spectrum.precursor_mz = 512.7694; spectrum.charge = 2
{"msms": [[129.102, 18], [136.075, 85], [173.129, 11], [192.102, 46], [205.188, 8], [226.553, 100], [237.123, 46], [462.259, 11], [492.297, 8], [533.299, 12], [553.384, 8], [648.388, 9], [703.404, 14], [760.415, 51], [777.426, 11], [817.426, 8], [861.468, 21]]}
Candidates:
#1 YTGGLADTVK (0.99)
Calculated mass: 1023.5237 Da
Matched intensity: 55%
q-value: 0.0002
Order taken from the database: G4-L5, D7-K10
Assignments:
mz,ion
136.075,immonium Y
760.415,y8
237.123,a2
861.468,y9
129.102,y1-H2O
703.404,y7
533.299,y5
462.259,y4

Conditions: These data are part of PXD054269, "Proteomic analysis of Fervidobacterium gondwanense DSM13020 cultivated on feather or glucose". Sample organism: Fervidobacterium gondwanense DSM 13020. Recorded for this sample: strain: DSM 13020; genome: CP126501. The peptides come from proteins digested with trypsin. MS/MS acquired on Orbitrap Exploris 480.